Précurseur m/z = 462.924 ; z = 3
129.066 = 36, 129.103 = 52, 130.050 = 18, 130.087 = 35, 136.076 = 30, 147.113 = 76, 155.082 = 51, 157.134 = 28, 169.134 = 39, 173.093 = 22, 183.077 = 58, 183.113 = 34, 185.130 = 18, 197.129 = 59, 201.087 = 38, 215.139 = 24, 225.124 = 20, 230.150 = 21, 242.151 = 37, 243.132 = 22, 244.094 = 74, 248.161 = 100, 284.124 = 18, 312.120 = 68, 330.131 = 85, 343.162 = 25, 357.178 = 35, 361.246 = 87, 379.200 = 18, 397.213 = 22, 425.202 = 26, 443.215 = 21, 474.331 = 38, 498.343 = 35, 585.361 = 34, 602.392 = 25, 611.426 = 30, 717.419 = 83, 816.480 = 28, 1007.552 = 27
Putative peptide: EAELQVDQILTK
Confidence: 99%
Bond coverage: 10 of 11
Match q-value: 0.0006
Neutral mass: 1385.750 Da
Order not fixed by the main ion series: E1-A2
Peak identities: y1 = 147.113; y2 = 248.161; y3 = 361.246; y4 = 474.331; y5 = 602.392; y6 = 717.419; y7 = 816.480; b2 = 201.087; b3 = 330.131; b4 = 443.215; y1-H2O = 129.103; y1-NH3 = 130.087; y2-H2O = 230.150; y5-NH3 = 585.361; b2-H2O = 183.077; b3-H2O = 312.120; b4-H2O = 425.202; a2 = 173.093; int(LT-H2O) = 197.129; int(LT) = 215.139; int(LQ) = 242.151; int(DQ) = 244.094; int(QVD) = 343.162; int(DQI) = 357.178

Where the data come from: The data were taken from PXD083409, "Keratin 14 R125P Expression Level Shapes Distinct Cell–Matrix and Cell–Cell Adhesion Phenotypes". The sample was sourced from Homo sapiens. Sample conditions: material: integrin adhesion complexes from keratinocytes; time: 72 h culture; extract: DTBP-crosslinked integrin adhesion complex isolation, in-gel trypsin digestion. Enzyme used for proteolysis: trypsin. MS/MS acquired on Q Exactive HF.